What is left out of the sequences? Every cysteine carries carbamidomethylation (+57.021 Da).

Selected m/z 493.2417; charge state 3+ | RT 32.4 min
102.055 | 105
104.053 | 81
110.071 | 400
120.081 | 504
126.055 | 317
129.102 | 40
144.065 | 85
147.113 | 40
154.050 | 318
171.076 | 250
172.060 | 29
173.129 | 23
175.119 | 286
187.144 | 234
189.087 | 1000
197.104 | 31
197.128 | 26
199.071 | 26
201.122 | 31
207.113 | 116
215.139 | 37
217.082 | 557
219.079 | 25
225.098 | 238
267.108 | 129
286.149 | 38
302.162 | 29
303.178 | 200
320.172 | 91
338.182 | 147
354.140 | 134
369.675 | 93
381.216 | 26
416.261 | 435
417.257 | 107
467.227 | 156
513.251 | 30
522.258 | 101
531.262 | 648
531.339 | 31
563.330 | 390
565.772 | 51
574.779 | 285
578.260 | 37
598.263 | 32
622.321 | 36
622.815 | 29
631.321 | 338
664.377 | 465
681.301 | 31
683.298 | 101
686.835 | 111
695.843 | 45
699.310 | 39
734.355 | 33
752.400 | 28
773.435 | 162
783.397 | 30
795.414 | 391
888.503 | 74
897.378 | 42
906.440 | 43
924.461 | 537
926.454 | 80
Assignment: SELSHEMTFLQR 0.99
PTMs: none
Elemental formula: C63H100N18O21S
Precursor mass error: +0.1 ppm
Matched intensity: 77%
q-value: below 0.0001
Neutral mass: 1476.703 Da
Peak assignments:
mz,ion
102.055,E immonium
104.053,M immonium
110.071,H immonium
120.081,F immonium
173.129,int. LS-CO
175.119,y1
189.087,a2
197.104,int. SH-CO
199.071,b2-H2O
201.122,int. LS
217.082,b2
225.098,int. SH
267.108,int. HE
286.149,y2-NH3
303.178,y2
320.172,int. LSH-H2O
338.182,int. LSH
354.140,int. SHE
416.261,y3
467.227,int. ELSH
522.258,y8-H2O(2+)
531.262,y8(2+)
563.330,y4
565.772,y9-H2O(2+)
574.779,y9(2+)
622.321,y10-H2O(2+)
631.321,y10(2+)
664.377,y5
683.298,b6
686.835,y11-H2O(2+)
695.843,y11(2+)
795.414,y6
897.378,b8-H2O
924.461,y7

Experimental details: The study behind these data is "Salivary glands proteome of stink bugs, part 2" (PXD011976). The origin of the sample is Nezara viridula. Experimental condition: material: salivary glands; sex and stage: mature female; extract: soluble protein extract, trypsin digest. Peptides were generated by digestion with trypsin. Instrument of acquisition: Q Exactive Plus.